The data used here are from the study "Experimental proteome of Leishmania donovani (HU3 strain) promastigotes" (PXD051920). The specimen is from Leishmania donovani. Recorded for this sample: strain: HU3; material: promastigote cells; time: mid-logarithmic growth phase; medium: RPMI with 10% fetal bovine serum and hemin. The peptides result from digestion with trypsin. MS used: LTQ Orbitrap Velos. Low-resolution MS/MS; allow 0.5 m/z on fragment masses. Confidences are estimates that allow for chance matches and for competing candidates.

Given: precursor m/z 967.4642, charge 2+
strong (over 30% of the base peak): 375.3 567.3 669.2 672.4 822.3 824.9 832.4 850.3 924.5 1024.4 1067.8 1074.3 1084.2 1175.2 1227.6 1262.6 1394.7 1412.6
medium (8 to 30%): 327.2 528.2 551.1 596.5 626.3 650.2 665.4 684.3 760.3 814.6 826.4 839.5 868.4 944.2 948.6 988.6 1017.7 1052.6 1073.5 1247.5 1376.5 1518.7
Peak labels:
669.2 y5
672.4 b6
832.4 y6
944.2 y7-NH3
1074.3 y8
1175.2 y9
1247.5 b11-H2O
1262.6 y10
1412.6 b12
Candidates:
* GVC(cam)ELLSTIEYFTNC(cam)K (confidence 0.90)
Modifications: carbamidomethylation on C3 and carbamidomethylation on C15
Error: +9.2 ppm
Share of listed intensity explained: 32%
Cleavages seen: 6 of 15
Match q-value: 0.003
Measured neutral mass: 1932.914 Da
Order not shown by the fragments: G1-L6, I9-E10, T13-K16